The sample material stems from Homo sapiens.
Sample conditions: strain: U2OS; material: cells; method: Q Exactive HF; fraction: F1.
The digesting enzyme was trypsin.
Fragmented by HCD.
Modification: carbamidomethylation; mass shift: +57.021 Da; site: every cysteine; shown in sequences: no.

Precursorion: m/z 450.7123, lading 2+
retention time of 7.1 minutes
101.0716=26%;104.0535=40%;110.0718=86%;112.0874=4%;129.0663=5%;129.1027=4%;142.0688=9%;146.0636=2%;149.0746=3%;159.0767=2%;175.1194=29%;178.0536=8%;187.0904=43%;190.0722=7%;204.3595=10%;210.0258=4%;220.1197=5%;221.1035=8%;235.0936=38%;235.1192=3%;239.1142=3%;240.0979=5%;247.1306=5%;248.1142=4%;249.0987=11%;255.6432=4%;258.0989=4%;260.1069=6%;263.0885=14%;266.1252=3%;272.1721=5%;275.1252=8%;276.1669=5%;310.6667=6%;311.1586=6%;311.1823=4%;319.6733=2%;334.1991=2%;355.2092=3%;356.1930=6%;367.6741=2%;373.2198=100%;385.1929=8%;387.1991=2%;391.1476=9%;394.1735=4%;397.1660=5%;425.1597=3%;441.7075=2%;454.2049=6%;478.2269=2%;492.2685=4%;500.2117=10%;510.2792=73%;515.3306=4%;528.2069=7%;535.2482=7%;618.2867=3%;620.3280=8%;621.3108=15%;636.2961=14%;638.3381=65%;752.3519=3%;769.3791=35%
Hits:
1. MMQHPTR - 0.99
Explained intensity: 75% | Bonds covered: 6 of 6 | Organism: Homo sapiens
Fragment assignments: y1 (175.1194); y2 (276.1669); y3 (373.2198); y4 (510.2792); y4 2+ (255.6432); y5 (638.3381); y5 2+ (319.6733); y6 (769.3791); y6 2+ (385.1929); b2 (263.0885); b3 (391.1476); b4 (528.2069); y3-H2O (355.2092); y3-NH3 (356.1930); y4-H2O (492.2685); y4-NH3 2+ (247.1306); y5-H2O (620.3280); y5-NH3 (621.3108); y5-H2O 2+ (310.6667); y5-NH3 2+ (311.1586); y6-NH3 (752.3519); a2 (235.0936); a4 (500.2117); parent-H2O 2+ (441.7075); internal HP (235.1192); internal MQ (260.1069); internal QH (266.1252); internal MQH (397.1660); Imm-Q (101.0716); Imm-M (104.0535); Imm-H (110.0718); Imm-R-NH3 (112.0874)